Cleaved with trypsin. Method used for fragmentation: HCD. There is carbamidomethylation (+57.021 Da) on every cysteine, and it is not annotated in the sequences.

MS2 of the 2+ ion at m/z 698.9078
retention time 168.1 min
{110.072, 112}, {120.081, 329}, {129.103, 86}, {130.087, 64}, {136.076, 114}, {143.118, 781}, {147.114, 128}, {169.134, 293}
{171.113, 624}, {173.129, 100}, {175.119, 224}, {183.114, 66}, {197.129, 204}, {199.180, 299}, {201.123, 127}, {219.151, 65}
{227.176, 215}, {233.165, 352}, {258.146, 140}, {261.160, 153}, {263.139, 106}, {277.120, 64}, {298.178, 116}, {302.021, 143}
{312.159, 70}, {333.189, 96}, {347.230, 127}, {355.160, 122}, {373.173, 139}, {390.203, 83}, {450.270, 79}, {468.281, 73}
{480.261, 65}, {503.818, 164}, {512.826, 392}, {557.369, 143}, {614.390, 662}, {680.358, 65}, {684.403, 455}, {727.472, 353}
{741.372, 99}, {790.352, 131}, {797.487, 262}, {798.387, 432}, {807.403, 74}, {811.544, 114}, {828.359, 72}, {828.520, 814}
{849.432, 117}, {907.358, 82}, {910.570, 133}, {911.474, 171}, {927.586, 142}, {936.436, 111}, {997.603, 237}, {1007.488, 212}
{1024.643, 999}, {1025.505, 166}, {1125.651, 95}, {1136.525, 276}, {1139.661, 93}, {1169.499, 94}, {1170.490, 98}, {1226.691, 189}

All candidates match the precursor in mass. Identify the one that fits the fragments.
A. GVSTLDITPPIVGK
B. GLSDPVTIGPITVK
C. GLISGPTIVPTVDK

Candidate B, GLSDPVTIGPITVK. Totals of matched b and y ions: 1 for A, 14 for B and 3 for C.

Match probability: 99%
Peak annotations: 1024.64 -> y10, 828.52 -> y8, 143.12 -> a2, 614.39 -> y6, 171.11 -> b2, 512.83 -> y10^2, 727.47 -> y7, 169.13 -> PV-28 internal, 197.13 -> PV internal, 1226.69 -> y12, 503.82 -> y10-18^2, 557.37 -> y5, 927.59 -> y9, 258.15 -> b3, 373.17 -> b4, 910.57 -> y9-17, 147.11 -> y1, 347.23 -> y3, 201.12 -> LS internal, 355.16 -> b4-18, 298.18 -> PVT internal, 173.13 -> LS-28 internal, 1139.66 -> y11, 129.10 -> y1-18, 468.28 -> PVTIG internal, 312.16 -> DPV internal, 183.11 -> LS-18 internal, 130.09 -> y1-17